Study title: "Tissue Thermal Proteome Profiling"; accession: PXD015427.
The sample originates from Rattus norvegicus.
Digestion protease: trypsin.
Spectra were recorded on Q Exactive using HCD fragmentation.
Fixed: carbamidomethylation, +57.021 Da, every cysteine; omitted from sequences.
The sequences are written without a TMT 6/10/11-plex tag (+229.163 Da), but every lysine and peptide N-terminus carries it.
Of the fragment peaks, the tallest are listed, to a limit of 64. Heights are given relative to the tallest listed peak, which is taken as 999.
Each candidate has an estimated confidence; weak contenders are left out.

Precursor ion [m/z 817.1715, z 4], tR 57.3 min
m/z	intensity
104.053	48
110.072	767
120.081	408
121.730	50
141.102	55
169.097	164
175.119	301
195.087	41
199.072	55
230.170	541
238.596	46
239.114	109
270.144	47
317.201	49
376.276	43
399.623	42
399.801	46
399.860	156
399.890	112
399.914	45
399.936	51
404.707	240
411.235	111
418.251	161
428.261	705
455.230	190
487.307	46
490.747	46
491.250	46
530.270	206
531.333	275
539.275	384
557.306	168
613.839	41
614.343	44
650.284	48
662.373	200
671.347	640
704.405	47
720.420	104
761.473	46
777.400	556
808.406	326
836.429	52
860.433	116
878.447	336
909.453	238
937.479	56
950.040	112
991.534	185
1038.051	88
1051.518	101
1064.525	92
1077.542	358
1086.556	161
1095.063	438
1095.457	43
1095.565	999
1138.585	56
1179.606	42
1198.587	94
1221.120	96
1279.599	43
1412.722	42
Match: STLMDTLFNTKFESDPATHNEPGVR (0.99)
Mods: only the fixed ones
Elemental formula: C137[13C]8H227N35[15N]2O46S
Error: +2.4 ppm
Share of listed intensity explained: 86%
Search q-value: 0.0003
Protein: Septin-11 (Septin11, B3GNI6)
Position in protein: 55-79
Species: Rattus norvegicus
Precursor neutral mass: 3264.657 Da
Matched peaks:
175.119: y1
428.261: y4
557.306: y5
671.347: y6
808.406: y7
404.707: y7++
909.453: y8
455.230: y8++
490.747: y9++
1077.542: y10
539.275: y10++
1279.599: y12
1064.525: y17++
317.201: b1
418.251: b2
531.333: b3
662.373: b4
777.400: b5
878.447: b6
991.534: b7
1095.063: b15++
411.235: y4-NH3
530.270: y10-H2O++
860.433: b6-H2O
1086.556: b15-NH3++
1221.120: b18-NH3++
141.102: PA-CO internal
169.097: PA internal
239.114: TH internal
270.144: PAT internal
650.284: PATHNE internal
720.420: FNTK internal
104.053: immonium M
110.072: immonium H
120.081: immonium F
230.170: intact tag
491.250: y9++ isotope
1095.565: b15++ isotope